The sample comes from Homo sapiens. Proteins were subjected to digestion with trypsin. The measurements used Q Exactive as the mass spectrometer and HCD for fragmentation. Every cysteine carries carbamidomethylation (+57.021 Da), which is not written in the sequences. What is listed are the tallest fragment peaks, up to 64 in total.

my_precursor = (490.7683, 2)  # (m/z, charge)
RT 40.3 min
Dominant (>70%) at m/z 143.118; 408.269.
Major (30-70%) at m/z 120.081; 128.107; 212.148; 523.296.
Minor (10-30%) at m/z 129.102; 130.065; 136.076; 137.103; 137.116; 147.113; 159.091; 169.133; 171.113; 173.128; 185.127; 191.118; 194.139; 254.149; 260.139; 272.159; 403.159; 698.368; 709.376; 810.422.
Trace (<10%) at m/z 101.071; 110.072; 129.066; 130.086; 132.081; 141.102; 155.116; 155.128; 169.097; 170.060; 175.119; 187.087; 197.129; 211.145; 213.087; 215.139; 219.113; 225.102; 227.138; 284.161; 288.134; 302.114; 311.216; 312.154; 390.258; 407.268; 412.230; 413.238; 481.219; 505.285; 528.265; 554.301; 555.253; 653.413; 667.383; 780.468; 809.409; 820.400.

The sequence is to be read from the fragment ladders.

The precursor ion (m/z 490.7683, charge 2+) has a neutral mass of 979.522 Da.

y series, C-terminal end first, starting from the mass of water plus a proton (19.018):
y1 155.128: +136.110 = K(+8.01)
y2 212.148: +57.020 = G
y3 311.216: +99.068 = V
y4 408.269: +97.053 = P
y5 523.296: +115.027 = D
y6 709.376: +186.080 = W
y7 810.422: +101.046 = T
Last y ion to whole peptide (MH+): 170.11 = possibly A + V, or G + L/I (order not shown)

b series read N-terminus first; origin at a proton (1.007):
b2 171.113: +170.106 = possibly A + V, or G + L/I (order not shown)
b3 272.159: +101.046 = T

Reading, N- to C-terminus: [170.106]TWDPVGK[+8.0142] (unresolved stretches are given as masses).

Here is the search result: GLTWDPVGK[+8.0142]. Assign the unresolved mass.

The gap of 170.106 is GL, calculated 170.106.
The whole peptide comes to 979.522 Da, against 979.522 measured.

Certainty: 99%
Peak identities:
408.269 → y4
143.118 → a2
212.148 → y2
523.296 → y5
171.113 → b2
137.116 → y1-18
709.376 → y6
169.133 → int. PV-28
260.139 → int. TW-28
810.422 → y7
159.091 → imm W
254.149 → b3-18
403.159 → int. TWD
272.159 → b3
194.139 → y2-18
311.216 → y3
197.129 → int. PV
288.134 → int. TW
155.128 → y1
390.258 → y4-18
302.114 → int. WD
555.253 → b5-18
312.154 → int. DPV
215.139 → int. LT
213.087 → int. DP
505.285 → y5-18